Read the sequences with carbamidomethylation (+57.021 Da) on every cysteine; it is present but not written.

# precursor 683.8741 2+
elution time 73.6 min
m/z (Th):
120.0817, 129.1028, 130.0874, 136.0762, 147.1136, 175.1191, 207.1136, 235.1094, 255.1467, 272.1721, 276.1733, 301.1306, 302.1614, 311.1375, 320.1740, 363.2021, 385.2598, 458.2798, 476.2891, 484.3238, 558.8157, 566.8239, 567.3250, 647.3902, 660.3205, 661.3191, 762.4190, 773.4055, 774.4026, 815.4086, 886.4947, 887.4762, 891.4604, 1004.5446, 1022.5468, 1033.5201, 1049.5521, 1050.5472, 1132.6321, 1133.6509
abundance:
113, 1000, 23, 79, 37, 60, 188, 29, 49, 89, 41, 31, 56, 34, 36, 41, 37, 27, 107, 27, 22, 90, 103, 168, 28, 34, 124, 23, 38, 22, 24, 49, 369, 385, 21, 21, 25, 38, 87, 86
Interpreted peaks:
| m/z | ion |
|---|---|
| 175.12 | y1 +R |
| 272.17 | y2 +P |
| 385.26 | y3 +L |
| 484.32 | y4 +V |
| 647.39 | y5 +Y |
| 762.42 | y6 +D |
| 891.46 | y7 +E |
| 1004.54 | y8 +I |
| 1132.63 | y9 +K |
| 566.82 | y9(2+) |
| 235.11 | b2 +SF |
| 363.20 | b3 +K |
| 476.29 | b4 +I |
| 255.15 | y2-NH3 |
| 458.28 | b4-H2O |
| 207.11 | a2 |
| 276.17 | internal FK |
| 120.08 | imm F |
| 136.08 | imm Y |
| 567.33 | y9(2+) iso1 |
Ranking:
- SFKIEDYVLPR (confidence 99%)
Mods: none; Formula: C64H99N15O18; Calculated monoisotopic mass: 1365.7293 Da; Precursor mass error: +3.2 ppm; Backbone bonds with an ion: 9 of 10; Precursor neutral mass: 1365.734 Da; Stretches of unproven order: S1-F2

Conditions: Digestion protease: trypsin. MS used: Q Exactive HF.